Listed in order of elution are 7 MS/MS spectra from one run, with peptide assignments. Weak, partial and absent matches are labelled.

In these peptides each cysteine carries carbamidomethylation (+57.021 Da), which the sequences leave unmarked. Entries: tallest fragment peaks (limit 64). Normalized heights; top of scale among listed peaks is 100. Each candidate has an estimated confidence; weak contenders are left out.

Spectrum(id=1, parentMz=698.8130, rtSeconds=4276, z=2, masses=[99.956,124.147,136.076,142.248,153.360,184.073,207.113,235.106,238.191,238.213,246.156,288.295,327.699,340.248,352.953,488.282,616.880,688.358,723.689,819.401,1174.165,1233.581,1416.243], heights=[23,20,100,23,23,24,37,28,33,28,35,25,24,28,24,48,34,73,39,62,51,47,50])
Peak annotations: [(136.076, "Imm-Y"), (207.113, "a2"), (235.106, "b2"), (246.156, "y2"), (488.282, "y4"), (688.358, "y6"), (819.401, "y7")]
Call: YANNDMAELEAR
Est. probability: 0.90
Also possible: none in contention
Modifications: none
Error: +1.8 ppm

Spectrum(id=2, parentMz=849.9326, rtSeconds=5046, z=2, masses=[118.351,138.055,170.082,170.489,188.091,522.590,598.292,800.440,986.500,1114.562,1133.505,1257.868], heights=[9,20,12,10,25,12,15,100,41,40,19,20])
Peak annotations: [(800.440, "y6"), (986.500, "y8"), (1114.562, "y9")]
Call: AALNSQQGEPWQTIR
Est. probability: 0.60
Also possible: anything else [0.40]

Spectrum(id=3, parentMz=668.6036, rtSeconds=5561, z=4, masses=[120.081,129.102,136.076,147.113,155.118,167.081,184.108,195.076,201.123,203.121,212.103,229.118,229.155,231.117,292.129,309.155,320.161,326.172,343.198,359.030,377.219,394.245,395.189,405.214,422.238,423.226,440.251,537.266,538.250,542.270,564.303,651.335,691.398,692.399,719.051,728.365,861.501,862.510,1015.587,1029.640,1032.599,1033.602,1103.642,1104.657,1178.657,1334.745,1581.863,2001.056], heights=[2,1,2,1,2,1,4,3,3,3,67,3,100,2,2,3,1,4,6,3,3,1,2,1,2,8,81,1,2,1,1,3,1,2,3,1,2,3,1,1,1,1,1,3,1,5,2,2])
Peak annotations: [(120.081, "Imm-F"), (129.102, "y1-H2O"), (136.076, "Imm-Y"), (147.113, "y1"), (542.270, "b4"), (728.365, "b6"), (1029.640, "y10"), (1581.863, "y14")]
Call: REQQVSFSQPYYEGLSAVVVTRK
Est. probability: 0.60
Also possible: anything else [0.40]

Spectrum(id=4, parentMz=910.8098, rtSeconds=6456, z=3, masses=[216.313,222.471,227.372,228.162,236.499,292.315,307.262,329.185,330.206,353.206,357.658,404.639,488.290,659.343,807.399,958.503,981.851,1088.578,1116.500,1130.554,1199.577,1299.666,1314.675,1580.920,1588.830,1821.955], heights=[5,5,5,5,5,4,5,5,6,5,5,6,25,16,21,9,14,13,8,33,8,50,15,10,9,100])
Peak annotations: [(488.290, "y4"), (659.343, "b12(2+)"), (807.399, "b7"), (958.503, "y9"), (1088.578, "b10"), (1130.554, "y11"), (1299.666, "b12-H2O"), (1314.675, "y13")]
Call: LAQEHDIPLAQTVAIGDGANDLPMIK
Est. probability: 0.90
Also possible: none in contention
Modifications: none
Error: +0.6 ppm

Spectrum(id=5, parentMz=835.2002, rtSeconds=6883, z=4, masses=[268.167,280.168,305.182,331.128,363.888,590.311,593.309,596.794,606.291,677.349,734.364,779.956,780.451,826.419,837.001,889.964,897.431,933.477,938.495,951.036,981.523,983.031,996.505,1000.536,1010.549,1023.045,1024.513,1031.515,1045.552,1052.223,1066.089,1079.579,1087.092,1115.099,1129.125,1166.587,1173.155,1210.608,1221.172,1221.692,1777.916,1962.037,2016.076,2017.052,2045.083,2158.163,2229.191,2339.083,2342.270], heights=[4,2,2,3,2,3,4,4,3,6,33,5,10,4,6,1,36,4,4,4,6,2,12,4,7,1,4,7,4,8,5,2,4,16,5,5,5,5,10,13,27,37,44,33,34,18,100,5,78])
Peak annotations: [(268.167, "internal PLG"), (305.182, "y3"), (590.311, "y6"), (677.349, "y7"), (734.364, "y8"), (897.431, "y9"), (981.523, "b19(2+)"), (996.505, "y10"), (1000.536, "y29(3+)"), (1079.579, "b11"), (1115.099, "b22(2+)"), (1166.587, "y12"), (1221.172, "b24(2+)"), (1962.037, "b19"), (2229.191, "b22"), (2342.270, "b23")]
Call: LAPGEDVRGALALVERNEAPLGIVYGSDAVASK
Est. probability: 0.90
Also possible: none in contention
Modifications: none
Error: +1.2 ppm

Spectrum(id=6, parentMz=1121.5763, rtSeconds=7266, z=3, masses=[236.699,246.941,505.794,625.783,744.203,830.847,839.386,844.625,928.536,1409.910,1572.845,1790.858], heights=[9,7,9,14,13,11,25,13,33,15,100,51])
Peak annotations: [(625.783, "b11(2+)"), (839.386, "b15(2+)"), (928.536, "y8"), (1572.845, "y14"), (1790.858, "b16")]
Call: HHQTYVNNANAALENLPEFASLPVEELITK
Est. probability: 0.60
Also possible: anything else [0.40]

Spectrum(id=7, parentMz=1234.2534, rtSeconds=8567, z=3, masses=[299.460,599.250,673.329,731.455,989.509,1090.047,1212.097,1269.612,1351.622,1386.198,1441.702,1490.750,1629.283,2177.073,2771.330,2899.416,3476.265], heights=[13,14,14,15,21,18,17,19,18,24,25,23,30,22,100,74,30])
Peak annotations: [(599.250, "b6-NH3"), (989.509, "y17(2+)"), (1386.198, "y24(2+)"), (1441.702, "y25-NH3(2+)"), (1490.750, "y12"), (2771.330, "y24"), (2899.416, "y25")]
Call: NTQTGNWQAYDMIAEGVSMITTKQNEWSDLLR
Est. probability: 0.60
Also possible: anything else [0.40]

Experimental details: Species sampled: Salmonella enterica subsp. enterica serovar Typhimurium str. 14028S. The study examines how Salmonella Typhimurium adapts its proteome to growth outside the host, combining nutrient-rich (LB) or minimal (PCN) medium with growth temperatures from 8 °C to 37 °C. Whole-cell lysates of wild-type cultures at late-log phase were analysed by label-free quantification, with three biological replicates per condition. Each lower temperature was compared with 37 °C in the same medium. Late-log cells lysed in 9.3 M urea; DTT reduction, iodoacetamide alkylation, LysC/trypsin digestion; nano-LC on PepMap C18 (50 cm, 180 min gradient) with Q Exactive Plus, data-dependent MS/MS, label-free quantification. Sample details: strain: 14028s (NCTC 12023); genotype: wild type; material: whole cell lysate; treatment: growth temperature 20 °C; medium: LB medium. The digest was prepared with trypsin.